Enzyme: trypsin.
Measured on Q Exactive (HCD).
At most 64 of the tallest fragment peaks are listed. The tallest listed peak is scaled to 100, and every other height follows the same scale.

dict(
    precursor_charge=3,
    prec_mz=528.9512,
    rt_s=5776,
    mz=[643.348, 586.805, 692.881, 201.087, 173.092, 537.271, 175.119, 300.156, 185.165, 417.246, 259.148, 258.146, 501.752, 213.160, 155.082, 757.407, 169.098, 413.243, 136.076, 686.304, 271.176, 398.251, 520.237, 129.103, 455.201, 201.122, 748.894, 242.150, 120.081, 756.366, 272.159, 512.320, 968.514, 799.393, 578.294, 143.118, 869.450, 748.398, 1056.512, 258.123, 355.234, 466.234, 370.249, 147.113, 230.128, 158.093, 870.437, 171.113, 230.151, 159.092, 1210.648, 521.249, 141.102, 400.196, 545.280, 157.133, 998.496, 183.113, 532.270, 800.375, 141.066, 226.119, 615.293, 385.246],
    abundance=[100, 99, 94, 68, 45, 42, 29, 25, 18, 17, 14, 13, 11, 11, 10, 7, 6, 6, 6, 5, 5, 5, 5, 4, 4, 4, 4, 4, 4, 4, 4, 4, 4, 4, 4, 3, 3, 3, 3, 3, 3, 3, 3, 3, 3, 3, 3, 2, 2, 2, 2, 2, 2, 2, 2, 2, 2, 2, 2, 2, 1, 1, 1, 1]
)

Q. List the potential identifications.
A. AEVIVAANREDLER, secure

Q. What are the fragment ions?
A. 643.35 is y_11++, 586.81 is y_10++, 692.88 is y_12++, 201.09 is b_2, 173.09 is a_2, 537.27 is y_9++, 175.12 is y_1, 300.16 is b_3, 185.17 is internal VI-CO, 417.25 is y_3, 501.75 is y_8++, 213.16 is internal VI, 757.41 is y_13++, 413.24 is b_4, 748.89 is y_13-NH3++, 242.15 is internal VAA, 272.16 is a_3, 578.29 is y_10-NH3++, 143.12 is internal VA-CO, 748.40 is y_13-H2O++, 1056.51 is y_9-NH3, 355.23 is internal IVAA, 466.23 is y_7++, 158.09 is y_1-NH3, 171.11 is internal VA, 400.20 is internal NRE, 532.27 is y_4, 385.25 is a_4

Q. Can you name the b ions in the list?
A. b2, b3 and b4.

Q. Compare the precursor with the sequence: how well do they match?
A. The expected m/z is 528.9495, making the error +3.2 ppm.

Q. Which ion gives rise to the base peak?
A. m/z 643.348 is y_11++: the last 11 residues (IVAANREDLER), charge 2+.

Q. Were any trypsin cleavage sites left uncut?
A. Missed cleavages: 1; C-terminal to R9.